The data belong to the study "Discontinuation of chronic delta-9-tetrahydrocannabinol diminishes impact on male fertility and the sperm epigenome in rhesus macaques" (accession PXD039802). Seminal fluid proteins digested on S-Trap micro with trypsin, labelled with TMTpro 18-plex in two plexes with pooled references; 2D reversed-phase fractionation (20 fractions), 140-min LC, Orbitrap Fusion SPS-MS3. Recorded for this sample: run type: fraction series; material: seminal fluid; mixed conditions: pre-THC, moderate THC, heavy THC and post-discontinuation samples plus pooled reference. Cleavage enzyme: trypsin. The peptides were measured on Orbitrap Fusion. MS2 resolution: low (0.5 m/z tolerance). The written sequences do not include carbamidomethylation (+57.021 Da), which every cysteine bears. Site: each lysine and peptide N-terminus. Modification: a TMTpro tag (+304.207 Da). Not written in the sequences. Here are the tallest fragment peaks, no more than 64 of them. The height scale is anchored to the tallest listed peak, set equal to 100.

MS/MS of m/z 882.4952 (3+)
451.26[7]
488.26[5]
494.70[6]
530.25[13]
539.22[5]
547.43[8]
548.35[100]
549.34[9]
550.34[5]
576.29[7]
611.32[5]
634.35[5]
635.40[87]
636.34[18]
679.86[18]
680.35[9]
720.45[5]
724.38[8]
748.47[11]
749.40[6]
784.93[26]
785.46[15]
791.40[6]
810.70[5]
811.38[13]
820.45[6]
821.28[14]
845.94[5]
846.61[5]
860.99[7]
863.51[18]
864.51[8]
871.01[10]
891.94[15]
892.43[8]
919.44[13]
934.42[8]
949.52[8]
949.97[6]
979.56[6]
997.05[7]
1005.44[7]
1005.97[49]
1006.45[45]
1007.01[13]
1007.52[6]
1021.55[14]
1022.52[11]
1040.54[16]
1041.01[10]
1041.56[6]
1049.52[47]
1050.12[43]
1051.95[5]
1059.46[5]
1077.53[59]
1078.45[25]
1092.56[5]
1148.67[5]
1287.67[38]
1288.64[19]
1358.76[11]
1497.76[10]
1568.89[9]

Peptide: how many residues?
Residue count: 21.

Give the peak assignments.
  451.26 y1+
  548.35 y2+
  635.40 y3+
  748.47 y4+
  863.51 y5+
  1148.67 y8+
  1358.76 y10+
  679.86 y10++
  1568.89 y12+
  784.93 y12++
  820.45 y13++
  576.29 b3+
  720.45 b5+
  791.40 b6+
  919.44 b7+
  1006.45 b8+
  1077.53 b9+
  1287.67 b11+
  1497.76 b13+
  891.94 b16++
  949.52 b17++
  1005.97 b18++
  1049.52 b19++
  1059.46 b9-H2O+
  997.05 b18-H2O++
  1040.54 b19-H2O++
  549.34 y2+ isotope
  636.34 y3+ isotope
  864.51 y5+ isotope
  1078.45 b9+ isotope
  1288.64 b11+ isotope

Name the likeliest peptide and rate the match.
AAESGAQSAPLPIEGVDISPK
Conf.: very high
Close rivals: none close

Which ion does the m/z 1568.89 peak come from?
For m/z 1568.89, the assignment is y12+: the last 12 residues (PLPIEGVDISPK), charge 1+.